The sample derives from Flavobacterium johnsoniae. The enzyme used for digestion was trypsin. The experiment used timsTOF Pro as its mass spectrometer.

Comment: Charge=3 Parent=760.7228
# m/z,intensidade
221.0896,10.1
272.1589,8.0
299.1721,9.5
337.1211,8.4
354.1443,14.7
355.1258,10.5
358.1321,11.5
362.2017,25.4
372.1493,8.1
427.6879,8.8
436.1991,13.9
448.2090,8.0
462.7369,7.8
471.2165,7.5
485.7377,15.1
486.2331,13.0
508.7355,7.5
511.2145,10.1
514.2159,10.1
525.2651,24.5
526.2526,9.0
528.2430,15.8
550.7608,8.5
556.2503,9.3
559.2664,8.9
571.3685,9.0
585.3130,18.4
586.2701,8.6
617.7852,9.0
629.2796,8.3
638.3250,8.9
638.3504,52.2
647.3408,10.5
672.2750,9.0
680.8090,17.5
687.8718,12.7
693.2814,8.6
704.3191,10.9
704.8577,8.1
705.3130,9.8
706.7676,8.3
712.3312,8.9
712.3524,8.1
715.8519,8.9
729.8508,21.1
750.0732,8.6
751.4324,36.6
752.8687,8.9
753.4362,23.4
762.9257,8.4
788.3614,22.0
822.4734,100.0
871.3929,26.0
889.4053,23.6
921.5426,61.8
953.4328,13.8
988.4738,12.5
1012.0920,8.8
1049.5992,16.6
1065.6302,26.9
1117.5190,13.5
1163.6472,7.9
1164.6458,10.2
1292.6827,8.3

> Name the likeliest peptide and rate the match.
QGLNDPYTVENQVAIIYAGSK
P(correct): 98%
Could also be: none found

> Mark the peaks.
y8	822.4734
y9	921.5426
y6	638.3504
y7	751.4324
b8-H2O	871.3929
y4	362.2017
y5	525.2651
b8	889.4053
b7	788.3614
y10	1049.5992
b5	528.2430
b10	1117.5190
y13-NH3++	687.8718
b9	988.4738
y11 isotope	1164.6458
b5-NH3	511.2145
b3	299.1721
y12-NH3++	638.3250
y12	1292.6827
internal ENQ	372.1493
y11	1163.6472
internal VENQ	471.2165

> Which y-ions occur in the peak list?
y4, y5, y6, y7, y8, y9, y10, y11 and y12.

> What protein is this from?
ATP synthase subunit alpha (atpA, A5FL34), residues 447 to 467.

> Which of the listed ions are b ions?
b3, b5, b7, b8, b9 and b10.

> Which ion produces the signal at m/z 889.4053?
The annotation at m/z 889.4053 is b8, which stands for the first 8 residues (QGLNDPYT), charge 1+.